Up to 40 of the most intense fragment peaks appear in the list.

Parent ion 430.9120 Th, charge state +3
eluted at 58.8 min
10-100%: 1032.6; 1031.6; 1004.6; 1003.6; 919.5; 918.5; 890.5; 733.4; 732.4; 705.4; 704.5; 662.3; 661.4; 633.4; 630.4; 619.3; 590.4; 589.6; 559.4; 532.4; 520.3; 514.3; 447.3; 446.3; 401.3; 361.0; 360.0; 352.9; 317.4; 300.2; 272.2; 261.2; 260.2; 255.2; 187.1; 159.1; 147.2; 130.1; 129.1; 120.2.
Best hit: IDREFALWLK
Match confidence: 0.90
Alternatives: KMGKESIAWLK (0.05)
PTMs: none | Elemental formula: C62H95N15O15 | Monoisotopic mass: 1289.7132 Da | Precursor mass error: +0.7 ppm | Explained intensity: 55% | Precursor neutral mass: 1289.714 Da | Order not fixed by the main ion series: D2-E4
Peaks accounted for, assuming the first:
120.2	imm(F)
129.1	y1-H2O
147.2	y1
159.1	imm(W)
260.2	y2
446.3	y3
447.3	y3 iso1
514.3	b4
559.4	y4
589.6	y9^2
630.4	y5
661.4	b5
662.3	b5 iso1
732.4	b6
733.4	b6 iso1
1031.6	b8
1032.6	b8 iso1

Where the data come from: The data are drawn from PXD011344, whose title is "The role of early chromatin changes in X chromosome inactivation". Source organism: Mus musculus. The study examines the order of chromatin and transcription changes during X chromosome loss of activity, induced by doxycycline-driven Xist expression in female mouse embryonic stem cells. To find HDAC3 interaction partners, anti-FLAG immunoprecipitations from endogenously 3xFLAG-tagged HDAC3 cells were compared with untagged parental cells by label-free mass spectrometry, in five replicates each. Sample details: strain: TX1072 female embryonic stem cell line or derived clone; material: embryonic stem cell nuclear extract; extract: anti-FLAG immunoprecipitation, on-bead digest. The digest was prepared with trypsin. Spectra from Orbitrap Fusion, fragmentation method HCD. The fragment scans are low resolution (about ±0.5 m/z).